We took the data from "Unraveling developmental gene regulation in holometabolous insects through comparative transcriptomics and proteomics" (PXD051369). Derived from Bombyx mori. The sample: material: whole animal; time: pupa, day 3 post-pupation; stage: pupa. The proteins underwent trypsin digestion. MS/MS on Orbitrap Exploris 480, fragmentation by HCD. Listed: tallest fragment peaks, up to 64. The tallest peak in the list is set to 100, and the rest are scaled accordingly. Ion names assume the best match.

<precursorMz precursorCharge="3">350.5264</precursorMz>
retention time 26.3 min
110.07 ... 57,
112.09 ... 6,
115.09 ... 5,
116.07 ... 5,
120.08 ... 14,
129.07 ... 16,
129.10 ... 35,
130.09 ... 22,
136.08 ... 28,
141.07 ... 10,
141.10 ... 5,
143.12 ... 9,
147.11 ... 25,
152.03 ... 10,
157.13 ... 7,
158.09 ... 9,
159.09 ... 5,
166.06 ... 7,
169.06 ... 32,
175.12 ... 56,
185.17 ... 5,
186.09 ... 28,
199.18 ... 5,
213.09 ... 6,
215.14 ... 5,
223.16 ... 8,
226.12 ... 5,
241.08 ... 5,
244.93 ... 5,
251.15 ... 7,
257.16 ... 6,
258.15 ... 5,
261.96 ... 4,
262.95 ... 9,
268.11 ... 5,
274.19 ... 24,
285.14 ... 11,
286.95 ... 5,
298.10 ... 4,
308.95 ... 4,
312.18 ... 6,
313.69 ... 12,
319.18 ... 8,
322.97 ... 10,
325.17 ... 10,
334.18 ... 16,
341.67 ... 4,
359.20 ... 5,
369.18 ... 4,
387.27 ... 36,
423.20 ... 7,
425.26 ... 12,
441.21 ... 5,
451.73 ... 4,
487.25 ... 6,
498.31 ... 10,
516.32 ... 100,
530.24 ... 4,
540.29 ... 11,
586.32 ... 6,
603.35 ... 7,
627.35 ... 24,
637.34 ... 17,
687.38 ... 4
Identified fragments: immonium H at 110.07, immonium R-NH3 at 112.09, immonium F at 120.08, y1-NH3 at 158.09, y1 at 175.12, y2 at 312.18, y5 2+ at 319.18, y3 at 425.26, y4 at 540.29, y5 at 637.34
Assignment: KFHPDLHR
Chance of being right: 0.99
Mods: none | Calculated monoisotopic mass: 1048.5566 Da | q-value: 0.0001 | Measured neutral mass: 1048.557 Da | Order taken from the database: K1-H3